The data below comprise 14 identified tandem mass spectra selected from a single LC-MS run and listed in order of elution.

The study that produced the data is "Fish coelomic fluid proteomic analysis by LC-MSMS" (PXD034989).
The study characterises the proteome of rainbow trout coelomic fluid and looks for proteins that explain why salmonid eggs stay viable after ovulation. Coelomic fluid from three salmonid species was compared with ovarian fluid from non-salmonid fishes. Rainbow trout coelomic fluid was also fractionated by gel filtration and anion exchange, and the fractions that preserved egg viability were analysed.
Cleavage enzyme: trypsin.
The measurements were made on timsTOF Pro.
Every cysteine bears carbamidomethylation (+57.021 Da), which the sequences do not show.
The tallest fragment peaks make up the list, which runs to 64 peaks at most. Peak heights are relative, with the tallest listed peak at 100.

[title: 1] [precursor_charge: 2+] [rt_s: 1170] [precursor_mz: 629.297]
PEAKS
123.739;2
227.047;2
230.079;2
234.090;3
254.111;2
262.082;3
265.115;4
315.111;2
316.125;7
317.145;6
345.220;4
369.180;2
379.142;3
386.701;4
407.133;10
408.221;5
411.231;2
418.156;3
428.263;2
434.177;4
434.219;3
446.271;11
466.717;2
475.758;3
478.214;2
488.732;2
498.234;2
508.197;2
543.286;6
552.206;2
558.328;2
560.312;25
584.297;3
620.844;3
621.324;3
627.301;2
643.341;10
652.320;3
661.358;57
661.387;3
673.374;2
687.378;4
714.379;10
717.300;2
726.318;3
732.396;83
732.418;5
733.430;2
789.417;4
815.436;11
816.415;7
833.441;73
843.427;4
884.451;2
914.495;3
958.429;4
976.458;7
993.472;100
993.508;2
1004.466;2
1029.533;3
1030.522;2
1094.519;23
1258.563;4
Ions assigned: 345.220 y3 +LGR, 446.271 y4 +T, 560.312 y5 +N, 661.358 y6 +T, 732.396 y7 +A, 833.441 y8 +T, 993.472 y9 +C, 1094.519 y10 +T, 265.115 b2 +YT, 428.263 y4-H2O, 543.286 y5-NH3, 714.379 y7-H2O, 815.436 y8-H2O, 816.415 y8-NH3, 408.221 y8-H2O^2+, 488.732 y9-NH3^2+, 407.133 b3-H2O, 234.090 int. TC-CO, 262.082 int. TC, 317.145 int. TNT
Possible sequences:
1. YTCTATNTLGR - confident
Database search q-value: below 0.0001

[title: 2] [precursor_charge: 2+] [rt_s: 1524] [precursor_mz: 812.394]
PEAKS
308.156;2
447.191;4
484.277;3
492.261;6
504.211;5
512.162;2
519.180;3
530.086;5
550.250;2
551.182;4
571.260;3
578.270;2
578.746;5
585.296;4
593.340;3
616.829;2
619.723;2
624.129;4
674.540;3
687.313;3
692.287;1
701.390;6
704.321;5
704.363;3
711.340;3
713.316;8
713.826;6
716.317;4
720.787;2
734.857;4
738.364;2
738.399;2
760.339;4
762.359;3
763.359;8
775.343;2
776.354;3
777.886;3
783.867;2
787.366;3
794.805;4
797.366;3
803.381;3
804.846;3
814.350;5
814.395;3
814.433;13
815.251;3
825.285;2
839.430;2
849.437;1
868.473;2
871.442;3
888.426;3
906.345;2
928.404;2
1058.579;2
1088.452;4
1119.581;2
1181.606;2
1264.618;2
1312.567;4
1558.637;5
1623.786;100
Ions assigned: 775.343 y6, 888.426 y7 +I, 1312.567 y11, 713.316 y12^2+ +L, 484.277 b5, 849.437 b8 +HDI, 704.321 y12-H2O^2+, 803.381 parent-H2O^2+, 1623.786 parent
Possible sequences:
1. VVLGDHDIYNHEGR - fairly confident
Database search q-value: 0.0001

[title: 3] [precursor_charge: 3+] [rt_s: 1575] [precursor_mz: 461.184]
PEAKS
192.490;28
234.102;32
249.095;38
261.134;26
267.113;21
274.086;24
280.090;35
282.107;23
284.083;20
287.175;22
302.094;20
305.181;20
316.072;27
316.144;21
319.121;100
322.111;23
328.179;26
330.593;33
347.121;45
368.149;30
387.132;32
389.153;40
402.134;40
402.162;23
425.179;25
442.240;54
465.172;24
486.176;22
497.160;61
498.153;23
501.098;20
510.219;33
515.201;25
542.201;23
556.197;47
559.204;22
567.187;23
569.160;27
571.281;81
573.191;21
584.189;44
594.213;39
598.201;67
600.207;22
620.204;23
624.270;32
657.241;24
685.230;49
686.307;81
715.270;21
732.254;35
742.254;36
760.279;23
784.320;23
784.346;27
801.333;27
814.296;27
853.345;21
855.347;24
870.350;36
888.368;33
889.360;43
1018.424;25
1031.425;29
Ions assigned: 305.181 y3 +TGK, 442.240 y4 +H, 571.281 y5 +E, 686.307 y6 +D, 801.333 y7 +D, 888.368 y8 +S, 870.350 y8-H2O, 319.121 a2, 425.179 int. EHTG, 497.160 int. DDEH
Possible sequences:
1. CWFSDDEHTGK - confident
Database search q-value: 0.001

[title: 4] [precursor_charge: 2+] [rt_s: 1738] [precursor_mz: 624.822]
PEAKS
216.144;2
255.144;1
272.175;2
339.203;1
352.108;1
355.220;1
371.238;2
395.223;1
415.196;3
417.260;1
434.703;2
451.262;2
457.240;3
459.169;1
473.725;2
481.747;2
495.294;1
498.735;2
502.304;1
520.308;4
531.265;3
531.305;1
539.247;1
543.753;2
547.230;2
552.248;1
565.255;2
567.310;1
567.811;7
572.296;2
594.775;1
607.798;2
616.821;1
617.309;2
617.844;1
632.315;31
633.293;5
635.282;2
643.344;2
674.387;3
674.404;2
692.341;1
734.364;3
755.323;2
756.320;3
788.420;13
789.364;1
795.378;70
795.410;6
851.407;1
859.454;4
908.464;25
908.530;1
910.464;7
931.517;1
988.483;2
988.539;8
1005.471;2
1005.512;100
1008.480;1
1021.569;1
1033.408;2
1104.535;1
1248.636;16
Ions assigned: 272.175 y2 +PR, 371.238 y3 +V, 531.265 y4 +C, 632.315 y5 +T, 795.378 y6 +Y, 908.464 y7 +L, 1005.512 y8 +P, 567.310 y9^2+ +K, 255.144 y2-NH3, 988.483 y8-NH3, 1248.636 parent, 635.282 int. PLYTC
Possible sequences:
1. DKPLYTCVPR - confident
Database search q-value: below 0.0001

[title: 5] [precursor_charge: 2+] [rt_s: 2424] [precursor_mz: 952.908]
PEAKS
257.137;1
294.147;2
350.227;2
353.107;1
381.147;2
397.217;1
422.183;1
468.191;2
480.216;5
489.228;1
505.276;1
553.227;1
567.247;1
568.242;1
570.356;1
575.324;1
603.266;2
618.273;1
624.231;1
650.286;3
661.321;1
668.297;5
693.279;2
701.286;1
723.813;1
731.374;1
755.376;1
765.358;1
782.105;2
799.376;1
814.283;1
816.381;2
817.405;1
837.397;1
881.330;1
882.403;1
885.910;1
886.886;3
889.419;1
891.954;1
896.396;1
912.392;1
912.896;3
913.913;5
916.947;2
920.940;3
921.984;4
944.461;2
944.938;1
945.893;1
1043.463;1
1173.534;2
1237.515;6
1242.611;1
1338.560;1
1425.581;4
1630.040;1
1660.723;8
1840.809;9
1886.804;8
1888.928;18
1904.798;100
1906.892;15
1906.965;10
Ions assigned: 294.147 y2 +M[Oxidation]K, 553.227 y5 +SGD, 1237.515 y10, 1338.560 y11 +T, 1425.581 y12 +S, 381.147 b3 +DQH, 480.216 b4 +V, 567.247 b5 +S, 668.297 b6 +T, 765.358 b7 +P, 603.266 b10^2+ +NYY, 489.228 y5-CH4SO, 886.886 y15-NH3^2+, 650.286 b6-H2O, 1904.798 parent
Possible sequences:
1. DQHVSTPNYYFSGDM[Oxidation]K - fairly confident
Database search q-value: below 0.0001; Protein: Complement factor H like 4 isoform X1 (cfhl4, A0A9R0ANA8)

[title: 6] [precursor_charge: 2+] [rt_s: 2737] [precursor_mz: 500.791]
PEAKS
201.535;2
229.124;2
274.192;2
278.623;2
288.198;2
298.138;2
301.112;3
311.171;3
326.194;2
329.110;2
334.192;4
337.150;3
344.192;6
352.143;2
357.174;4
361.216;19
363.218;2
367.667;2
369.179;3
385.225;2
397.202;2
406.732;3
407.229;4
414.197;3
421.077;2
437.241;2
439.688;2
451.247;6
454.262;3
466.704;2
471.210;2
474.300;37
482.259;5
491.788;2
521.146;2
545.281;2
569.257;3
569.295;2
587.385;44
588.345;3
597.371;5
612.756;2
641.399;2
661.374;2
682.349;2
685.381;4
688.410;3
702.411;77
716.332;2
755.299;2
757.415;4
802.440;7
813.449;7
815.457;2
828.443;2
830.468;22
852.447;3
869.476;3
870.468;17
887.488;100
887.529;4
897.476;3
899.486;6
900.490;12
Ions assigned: 361.216 y3 +SVR, 474.300 y4 +I, 587.385 y5 +L, 702.411 y6 +D, 830.468 y7 +Q, 887.488 y8 +G, 414.197 b4, 344.192 y3-NH3, 685.381 y6-NH3, 813.449 y7-NH3, 406.732 y7-H2O^2+, 407.229 y7-NH3^2+, 869.476 y8-H2O, 870.468 y8-NH3, 491.788 parent-H2O^2+, 301.112 int. GQD, 357.174 int. QDL
Possible sequences:
1. LGQDLISVR - confident
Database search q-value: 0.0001

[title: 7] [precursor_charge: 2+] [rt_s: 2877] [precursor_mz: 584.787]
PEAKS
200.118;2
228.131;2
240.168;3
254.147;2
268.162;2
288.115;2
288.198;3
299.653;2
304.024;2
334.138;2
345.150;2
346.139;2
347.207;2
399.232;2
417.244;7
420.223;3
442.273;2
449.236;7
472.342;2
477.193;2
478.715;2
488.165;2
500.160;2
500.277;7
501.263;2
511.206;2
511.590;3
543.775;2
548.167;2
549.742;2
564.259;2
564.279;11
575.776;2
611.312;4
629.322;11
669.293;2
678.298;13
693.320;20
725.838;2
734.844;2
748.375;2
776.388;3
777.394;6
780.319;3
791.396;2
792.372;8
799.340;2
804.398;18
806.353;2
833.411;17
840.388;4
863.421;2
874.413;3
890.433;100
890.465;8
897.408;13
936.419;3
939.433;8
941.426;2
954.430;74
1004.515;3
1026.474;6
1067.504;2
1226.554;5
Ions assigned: 288.198 y2 +LR, 417.244 y3 +E, 564.279 y4 +M[Oxidation], 693.320 y5 +E, 840.388 y6 +F, 897.408 y7 +G, 954.430 y8 +G, 1067.504 y9 +L, 399.232 y3-H2O, 500.277 y4-CH4SO, 629.322 y5-CH4SO, 776.388 y6-CH4SO, 833.411 y7-CH4SO, 890.433 y8-CH4SO, 936.419 y8-H2O, 254.147 b3-H2O, 575.776 parent-H2O^2+, 228.131 int. LGG, 334.138 int. GFE
Possible sequences:
1. TLGGFEM[Oxidation]ELR - confident
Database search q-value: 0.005

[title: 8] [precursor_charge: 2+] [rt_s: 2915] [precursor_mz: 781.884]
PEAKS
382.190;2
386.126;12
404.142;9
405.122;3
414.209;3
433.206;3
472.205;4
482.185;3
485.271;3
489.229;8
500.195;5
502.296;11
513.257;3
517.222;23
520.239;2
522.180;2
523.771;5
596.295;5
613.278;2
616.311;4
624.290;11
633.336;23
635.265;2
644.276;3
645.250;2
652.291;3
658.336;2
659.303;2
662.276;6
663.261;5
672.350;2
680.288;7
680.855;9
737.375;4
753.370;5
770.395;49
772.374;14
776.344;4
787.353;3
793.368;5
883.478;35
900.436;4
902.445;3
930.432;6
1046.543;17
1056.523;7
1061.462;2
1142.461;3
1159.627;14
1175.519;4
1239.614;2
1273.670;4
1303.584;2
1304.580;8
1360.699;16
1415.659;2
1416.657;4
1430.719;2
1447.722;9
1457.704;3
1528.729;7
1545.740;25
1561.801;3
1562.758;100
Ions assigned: 502.296 y4, 633.336 y5 +M, 770.395 y6 +H, 883.478 y7 +L, 1046.543 y8 +Y, 523.771 y8^2+, 1159.627 y9 +L, 1273.670 y10 +N, 1360.699 y11 +S, 680.855 y11^2+, 1447.722 y12 +S, 404.142 b4, 517.222 b5 +L, 680.288 b6 +Y, 793.368 b7 +L, 930.432 b8 +H, 1061.462 b9 +M, 1175.519 b10 +N, 1303.584 b11 +Q, 652.291 b11^2+, 1416.657 b12 +L, 485.271 y4-NH3, 616.311 y5-NH3, 753.370 y6-NH3, 672.350 y11-NH3^2+, 1430.719 y12-NH3, 386.126 b4-H2O, 500.195 b5-NH3, 662.276 b6-H2O, 663.261 b6-NH3, 776.344 b7-NH3, 489.229 a5, 1562.758 parent, 382.190 int. LHM
Possible sequences:
1. DSSNLYLHMNQLK - confident
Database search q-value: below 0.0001

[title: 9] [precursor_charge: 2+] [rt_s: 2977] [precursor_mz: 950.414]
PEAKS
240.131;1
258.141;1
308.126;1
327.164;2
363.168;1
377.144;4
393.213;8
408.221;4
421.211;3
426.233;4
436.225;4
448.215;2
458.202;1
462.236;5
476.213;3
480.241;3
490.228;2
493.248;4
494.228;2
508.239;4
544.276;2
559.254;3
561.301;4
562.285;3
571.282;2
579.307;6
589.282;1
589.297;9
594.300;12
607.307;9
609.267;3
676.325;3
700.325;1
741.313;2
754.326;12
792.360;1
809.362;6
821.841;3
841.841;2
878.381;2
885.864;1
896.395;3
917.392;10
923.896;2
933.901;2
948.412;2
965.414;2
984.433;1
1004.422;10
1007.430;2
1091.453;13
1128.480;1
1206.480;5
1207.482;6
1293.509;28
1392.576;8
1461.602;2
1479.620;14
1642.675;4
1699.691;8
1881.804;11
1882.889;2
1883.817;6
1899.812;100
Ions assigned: 436.225 y3 +FNR, 493.248 y4 +G, 594.300 y5 +T, 754.326 y6 +C, 917.392 y7 +Y, 1004.422 y8 +S, 1091.453 y9 +S, 1206.480 y10 +D, 1293.509 y11 +S, 1392.576 y12 +V, 1479.620 y13 +S, 1642.675 y14 +Y, 821.841 y14^2+, 1699.691 y15 +G, 258.141 b3 +LSG, 421.211 b4 +Y, 508.239 b5 +S, 607.307 b6 +V, 809.362 b8 +SD, 896.395 b9 +S, 1461.602 y13-H2O, 841.841 y15-NH3^2+, 240.131 b3-H2O, 490.228 b5-H2O, 589.297 b6-H2O, 676.325 b7-H2O, 878.381 b9-H2O, 965.414 b10-H2O, 1128.480 b11-H2O, 393.213 a4, 480.241 a5, 579.307 a6, 1899.812 parent, 308.126 int. SGY, 1207.482 y10 iso1
Possible sequences:
1. LSGYSVSDSSYCTGFNR - confident
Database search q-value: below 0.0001; Protein: Ig-like domain-containing protein (A0A8C1VNA4)

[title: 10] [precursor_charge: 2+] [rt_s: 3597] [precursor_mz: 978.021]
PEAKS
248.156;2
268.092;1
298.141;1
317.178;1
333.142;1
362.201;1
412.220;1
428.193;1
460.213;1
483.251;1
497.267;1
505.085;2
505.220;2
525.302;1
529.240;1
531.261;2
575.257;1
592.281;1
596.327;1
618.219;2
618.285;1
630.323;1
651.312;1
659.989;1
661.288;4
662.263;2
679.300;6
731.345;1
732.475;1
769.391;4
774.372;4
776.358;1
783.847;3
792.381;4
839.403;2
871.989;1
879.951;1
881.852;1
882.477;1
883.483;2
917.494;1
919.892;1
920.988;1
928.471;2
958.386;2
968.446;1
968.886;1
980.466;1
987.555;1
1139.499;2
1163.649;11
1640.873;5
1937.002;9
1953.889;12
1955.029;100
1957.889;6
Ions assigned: 248.156 y2 +TK, 362.201 y3 +N, 769.391 y7, 882.477 y8 +I, 1163.649 y11 +PAI, 1640.873 y15, 920.988 y17^2+ +TV, 592.281 b5, 679.300 b6 +S, 792.381 b7 +L, 298.141 b3-NH3, 460.213 b4-H2O, 575.257 b5-NH3, 661.288 b6-H2O, 662.263 b6-NH3, 774.372 b7-H2O, 1955.029 parent, 412.220 int. NSLP
Possible sequences:
1. NTVYNSLPAIIHGNVNTK - confident
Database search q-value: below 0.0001

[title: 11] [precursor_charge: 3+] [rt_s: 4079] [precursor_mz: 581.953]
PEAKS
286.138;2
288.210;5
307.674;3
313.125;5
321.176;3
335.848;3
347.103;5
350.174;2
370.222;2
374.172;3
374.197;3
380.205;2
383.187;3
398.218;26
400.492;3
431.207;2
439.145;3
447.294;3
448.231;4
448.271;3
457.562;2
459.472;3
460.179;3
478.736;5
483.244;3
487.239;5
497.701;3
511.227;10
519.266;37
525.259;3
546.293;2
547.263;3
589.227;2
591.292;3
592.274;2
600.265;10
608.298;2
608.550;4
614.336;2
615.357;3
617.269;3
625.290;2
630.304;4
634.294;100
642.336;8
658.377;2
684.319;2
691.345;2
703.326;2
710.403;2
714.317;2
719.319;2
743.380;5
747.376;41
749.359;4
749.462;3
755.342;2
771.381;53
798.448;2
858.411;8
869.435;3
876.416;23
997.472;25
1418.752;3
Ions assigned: 448.231 y3 +CIR, 519.266 y4 +A, 634.294 y5 +D, 747.376 y6 +I, 374.197 y6^2+, 876.416 y7 +E, 487.239 y8^2+ +P, 625.290 y10^2+ +FE, 398.218 b3 +LFH, 642.336 b5 +PF, 771.381 b6 +E, 997.472 b8 +PE, 431.207 y3-NH3, 617.269 y5-NH3, 858.411 y7-H2O, 380.205 b3-H2O, 370.222 a3, 743.380 a6, 347.103 int. DAC, 511.227 int. HPFE, 600.265 int. PFEPE
Possible sequences:
1. LFHPFEPEIDACIR - confident
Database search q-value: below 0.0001

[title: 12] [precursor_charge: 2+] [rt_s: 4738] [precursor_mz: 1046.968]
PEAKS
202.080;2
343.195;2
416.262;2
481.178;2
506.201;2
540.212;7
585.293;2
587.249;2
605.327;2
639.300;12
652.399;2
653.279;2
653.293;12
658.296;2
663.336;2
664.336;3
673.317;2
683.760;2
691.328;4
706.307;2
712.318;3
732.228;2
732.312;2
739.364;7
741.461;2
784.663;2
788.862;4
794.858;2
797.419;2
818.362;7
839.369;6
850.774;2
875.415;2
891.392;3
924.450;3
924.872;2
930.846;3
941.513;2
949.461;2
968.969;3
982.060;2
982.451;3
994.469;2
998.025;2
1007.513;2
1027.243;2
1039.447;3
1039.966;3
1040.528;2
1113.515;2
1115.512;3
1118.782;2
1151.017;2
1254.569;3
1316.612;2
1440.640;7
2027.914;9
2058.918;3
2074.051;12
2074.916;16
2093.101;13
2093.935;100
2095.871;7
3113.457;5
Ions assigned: 639.300 y5, 924.450 y7 +WV, 1254.569 y10 +ENS, 1440.640 y11 +W, 540.212 b4, 653.293 b5 +L, 839.369 b6 +W, 343.195 y3-H2O, 994.469 y8-NH3, 712.318 y11-NH3^2+
Possible sequences:
1. M[Oxidation]YTQLWENSWVYDDVK - fairly confident
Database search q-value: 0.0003

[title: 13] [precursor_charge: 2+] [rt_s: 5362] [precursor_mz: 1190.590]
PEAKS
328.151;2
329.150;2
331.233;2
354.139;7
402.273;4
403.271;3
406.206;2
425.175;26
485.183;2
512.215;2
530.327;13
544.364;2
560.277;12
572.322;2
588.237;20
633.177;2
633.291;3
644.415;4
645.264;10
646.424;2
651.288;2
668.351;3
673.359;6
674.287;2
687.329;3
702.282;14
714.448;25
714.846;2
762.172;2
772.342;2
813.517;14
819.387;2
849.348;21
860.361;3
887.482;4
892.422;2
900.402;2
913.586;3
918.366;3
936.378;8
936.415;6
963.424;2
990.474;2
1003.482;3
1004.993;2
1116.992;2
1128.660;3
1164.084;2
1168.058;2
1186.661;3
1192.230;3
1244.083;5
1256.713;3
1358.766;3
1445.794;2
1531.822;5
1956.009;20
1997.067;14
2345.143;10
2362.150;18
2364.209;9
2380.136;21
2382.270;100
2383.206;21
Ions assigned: 331.233 y3 +LAK, 402.273 y4 +A, 530.327 y5 +Q, 714.448 y7 +AL, 813.517 y8 +V, 1128.660 y11 +DTV, 1256.713 y12 +Q, 1531.822 y15 +SST, 1956.009 y19, 354.139 b3 +[Gln->pyro-Glu]-QQN, 425.175 b4 +A, 588.237 b5 +Y, 645.264 b6 +G, 702.282 b7 +G, 849.348 b8 +F, 936.378 b9 +S, 918.366 b9-H2O, 674.287 a7
Possible sequences:
1. [Gln->pyro-Glu]-QQNAYGGFSSTQDTVVALQALAK - confident
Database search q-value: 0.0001

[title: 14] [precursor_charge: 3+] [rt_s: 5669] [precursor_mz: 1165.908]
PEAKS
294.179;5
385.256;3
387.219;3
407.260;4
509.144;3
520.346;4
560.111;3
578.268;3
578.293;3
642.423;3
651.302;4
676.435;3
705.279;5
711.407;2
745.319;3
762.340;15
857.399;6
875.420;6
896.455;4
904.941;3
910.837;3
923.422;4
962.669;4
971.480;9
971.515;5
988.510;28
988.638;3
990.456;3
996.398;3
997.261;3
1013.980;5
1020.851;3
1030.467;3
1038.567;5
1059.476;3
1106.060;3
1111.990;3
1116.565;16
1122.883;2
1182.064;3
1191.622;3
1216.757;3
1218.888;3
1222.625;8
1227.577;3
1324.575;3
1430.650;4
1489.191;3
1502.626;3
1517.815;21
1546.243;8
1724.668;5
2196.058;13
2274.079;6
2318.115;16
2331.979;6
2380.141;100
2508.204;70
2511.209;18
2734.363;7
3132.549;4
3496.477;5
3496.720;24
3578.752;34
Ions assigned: 294.179 y2 +FK, 407.260 y3 +I, 520.346 y4 +L, 676.435 y6 +GV, 1222.625 y12, 1517.815 y15 +PVV, 896.455 y18^2+ +GGC, 2196.058 y22, 2380.141 y24 +PS, 2508.204 y25 +Q, 2734.363 y27 +LI, 762.340 b7, 875.420 b8 +L, 988.510 b9 +I, 1116.565 b10 +Q, 2274.079 b22, 1182.064 y24-NH3^2+, 745.319 b7-NH3, 971.480 b9-NH3
Possible sequences:
1. DLFSNGQLIQPSGLSM[Oxidation]GGCPVVGEDSASGVLIFK - fairly confident
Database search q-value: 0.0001; Protein: Zona pellucida sperm-binding protein 3 (A0A8C1GF53)